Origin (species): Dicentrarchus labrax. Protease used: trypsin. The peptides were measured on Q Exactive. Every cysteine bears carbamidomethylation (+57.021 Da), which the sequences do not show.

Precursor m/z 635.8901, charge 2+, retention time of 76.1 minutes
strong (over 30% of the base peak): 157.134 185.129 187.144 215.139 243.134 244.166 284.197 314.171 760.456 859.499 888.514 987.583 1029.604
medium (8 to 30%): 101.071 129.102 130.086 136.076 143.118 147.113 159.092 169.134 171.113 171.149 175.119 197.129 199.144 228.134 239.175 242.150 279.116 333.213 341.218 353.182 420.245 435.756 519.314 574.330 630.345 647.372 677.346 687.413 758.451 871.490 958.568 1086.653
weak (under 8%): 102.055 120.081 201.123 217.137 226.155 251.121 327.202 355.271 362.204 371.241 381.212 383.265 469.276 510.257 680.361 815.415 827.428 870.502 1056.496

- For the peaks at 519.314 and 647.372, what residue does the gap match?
  The peaks are 128.058 apart, matching glutamine (Q) with residue mass 128.059.

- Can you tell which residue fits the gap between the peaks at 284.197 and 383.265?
  With a residue mass of 99.068, valine (V) matches the gap of 99.068.

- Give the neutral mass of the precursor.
  1269.766 Da, calculated as (m/z − 1.00728) × 2.

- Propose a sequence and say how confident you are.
  LAVVQLQVSSVK (firm)

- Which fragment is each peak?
  101.07 imm. Q; 129.10 y1-18; 130.09 y1-17; 147.11 y1; 157.13 a2; 185.13 b2; 284.20 b3; 327.20 int(VVQ); 333.21 y3; 341.22 int(VQL); 355.27 a4; 383.27 b4; 420.25 y4; 435.76 y8-18^2+; 469.28 int(VQLQ); 519.31 y5; 630.35 y6-17; 647.37 y6; 760.46 y7; 870.50 y8-18; 871.49 y8-17; 888.51 y8; 987.58 y9; 1086.65 y10
Likely interfering peptide: LEAVTAINTAIR [z=2] - 175.12 y1; 243.13 b2; 314.17 b3; 574.33 y5; 687.41 y6; 758.45 y7; 859.50 y8; 958.57 y9; 1029.60 y10